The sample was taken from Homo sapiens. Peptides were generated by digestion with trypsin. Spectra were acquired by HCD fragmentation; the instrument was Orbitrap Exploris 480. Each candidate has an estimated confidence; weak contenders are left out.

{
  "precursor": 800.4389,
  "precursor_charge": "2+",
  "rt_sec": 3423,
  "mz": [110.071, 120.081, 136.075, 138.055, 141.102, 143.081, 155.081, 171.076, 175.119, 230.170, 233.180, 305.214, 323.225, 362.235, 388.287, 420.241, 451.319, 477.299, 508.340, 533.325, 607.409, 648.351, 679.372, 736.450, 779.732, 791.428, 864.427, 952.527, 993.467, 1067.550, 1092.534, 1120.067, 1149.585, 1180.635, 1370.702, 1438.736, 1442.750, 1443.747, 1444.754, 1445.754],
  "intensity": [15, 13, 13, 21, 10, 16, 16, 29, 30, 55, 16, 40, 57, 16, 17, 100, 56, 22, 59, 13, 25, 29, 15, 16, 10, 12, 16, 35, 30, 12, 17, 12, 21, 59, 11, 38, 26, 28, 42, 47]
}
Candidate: [TMTpro]-N[Deamidated]IDSEEVGK[TMTpro], secure, 99%
Molecular formula: C56[13C]14H116N12[15N]4O25; Precursor error: -1.0 ppm; Explained intensity: 46%; Backbone bonds with an ion: 7 of 8; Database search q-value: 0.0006; Organism: Homo sapiens; Observed mass: 1598.863 Da; Stretches of unproven order: S4-E5
Fragment matches:
- 451.319: y1 +K[TMTpro]
- 508.340: y2 +G
- 607.409: y3 +V
- 736.450: y4 +E
- 952.527: y6 +SE
- 1067.550: y7 +D
- 1180.635: y8 +I
- 420.241: b1 +[TMTpro]-N[Deamidated]
- 533.325: b2 +I
- 648.351: b3 +D
- 864.427: b5 +SE
- 993.467: b6 +E
- 1092.534: b7 +V
- 791.428: precursor-18^2
- 305.214: cleaved tag